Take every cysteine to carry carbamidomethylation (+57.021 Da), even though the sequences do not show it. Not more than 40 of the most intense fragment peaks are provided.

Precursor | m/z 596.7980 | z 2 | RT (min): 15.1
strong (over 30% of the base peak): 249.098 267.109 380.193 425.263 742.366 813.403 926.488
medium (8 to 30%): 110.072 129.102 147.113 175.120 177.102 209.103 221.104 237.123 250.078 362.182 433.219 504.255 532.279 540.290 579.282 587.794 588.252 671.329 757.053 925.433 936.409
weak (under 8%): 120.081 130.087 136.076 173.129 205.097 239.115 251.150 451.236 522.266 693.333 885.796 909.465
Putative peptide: EHLAAMDHLR - 99%
Elemental formula: C50H81N17O15S
Calculated monoisotopic mass: 1191.5819 Da
Bond coverage: 8 of 9
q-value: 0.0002
Protein match: Protein translocase subunit SecA (secA, Q9KPH4)
Residues: 777-786
Residues the ladder does not order: H8-L9
Fragment assignments:
110.07  H immonium
175.12  y1
239.12  a2
249.10  b2-H2O
251.15  internal-HL
267.11  b2
362.18  b3-H2O
380.19  b3
425.26  y3
433.22  b4-H2O
504.26  b5-H2O
522.27  b5
532.28  y9++
540.29  y4
587.79  precursor-H2O++
671.33  y5
742.37  y6
813.40  y7
909.47  y8-NH3
926.49  y8

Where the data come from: Biological source: Vibrio cholerae O1 biovar El Tor str. N16961. Sample conditions: strain: N16961; material: membrane fraction; fraction: gel band 10. Digestion enzyme: trypsin. Source instrument: Orbitrap Fusion Lumos.